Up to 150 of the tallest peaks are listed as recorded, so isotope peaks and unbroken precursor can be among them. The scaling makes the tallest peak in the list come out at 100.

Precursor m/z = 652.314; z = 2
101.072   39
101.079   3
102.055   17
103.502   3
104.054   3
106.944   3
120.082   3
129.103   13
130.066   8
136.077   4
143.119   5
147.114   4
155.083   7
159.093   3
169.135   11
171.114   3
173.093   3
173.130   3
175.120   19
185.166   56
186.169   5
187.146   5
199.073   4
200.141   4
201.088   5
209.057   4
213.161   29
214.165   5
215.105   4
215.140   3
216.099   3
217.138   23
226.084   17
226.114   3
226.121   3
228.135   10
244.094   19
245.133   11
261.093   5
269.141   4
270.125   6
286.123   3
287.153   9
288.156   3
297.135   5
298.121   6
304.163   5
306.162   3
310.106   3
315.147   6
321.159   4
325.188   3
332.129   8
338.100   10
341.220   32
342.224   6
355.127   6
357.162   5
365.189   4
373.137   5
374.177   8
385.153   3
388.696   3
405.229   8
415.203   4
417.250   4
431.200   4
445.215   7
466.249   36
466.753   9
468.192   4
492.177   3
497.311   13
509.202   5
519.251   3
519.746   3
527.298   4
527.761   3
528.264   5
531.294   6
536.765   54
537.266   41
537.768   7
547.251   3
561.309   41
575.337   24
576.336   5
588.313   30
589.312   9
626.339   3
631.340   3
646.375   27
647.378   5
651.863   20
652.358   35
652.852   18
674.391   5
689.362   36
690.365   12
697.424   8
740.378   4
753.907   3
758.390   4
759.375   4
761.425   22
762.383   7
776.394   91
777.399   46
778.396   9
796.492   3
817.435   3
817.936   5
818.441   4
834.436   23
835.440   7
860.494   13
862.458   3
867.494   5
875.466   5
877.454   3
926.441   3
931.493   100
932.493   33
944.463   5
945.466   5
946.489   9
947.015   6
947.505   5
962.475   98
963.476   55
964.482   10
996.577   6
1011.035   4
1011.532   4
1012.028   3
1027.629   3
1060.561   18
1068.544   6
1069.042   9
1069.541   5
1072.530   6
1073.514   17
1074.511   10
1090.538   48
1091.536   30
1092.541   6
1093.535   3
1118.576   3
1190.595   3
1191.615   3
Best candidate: ENEPGMAGIVMR (almost certain, 99%)
Calculated mass: 1302.6060 Da
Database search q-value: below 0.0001
From protein: Family 1 extracellular solute-binding protein (DEACI_1562, A0A8S0W7L6)
Neutral mass: 1302.613 Da
Order not shown by the fragments: E1-N2, G5-M6, G8-I9
Matched peaks:
931.493  y9
466.249  y9^2+
932.493  y9 isotope
646.375  y6
575.337  y5
834.436  y8
175.120  y1
244.094  b2
226.084  b2-H2O
102.055  a1
466.753  y9^2+ isotope
405.229  y3
835.440  y8 isotope
355.127  b3-H2O
357.162  internal PGMA
509.202  b5-H2O
647.378  y6 isotope
576.336  y5 isotope
373.137  b3
216.099  a2
104.054  imm. M
306.162  y2
286.123  internal PGM
Another precursor seems to contribute: LVQWSTGNLER [z=2] - b2 213.161, y2 304.163, b3 341.220, y3 417.250, b4 527.298, y4 531.294, y5 588.313, y6 689.362, y7 776.394, y8 962.475, y9 1090.538

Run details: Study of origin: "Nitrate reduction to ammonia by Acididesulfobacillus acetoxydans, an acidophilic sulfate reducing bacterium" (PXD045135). Material from Acididesulfobacillus acetoxydans was analysed. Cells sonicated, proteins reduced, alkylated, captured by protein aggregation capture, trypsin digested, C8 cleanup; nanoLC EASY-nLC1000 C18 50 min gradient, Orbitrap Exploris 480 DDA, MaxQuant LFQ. The sample: strain: DSM 29876; material: cells; medium: anoxic basal medium with glycerol and yeast extract; time: mid-exponential phase; treatment: nitrate as electron acceptor (20 mM nitrate). The protease used was trypsin. For these measurements the instrument was Orbitrap Exploris 480 and fragmentation was done by HCD.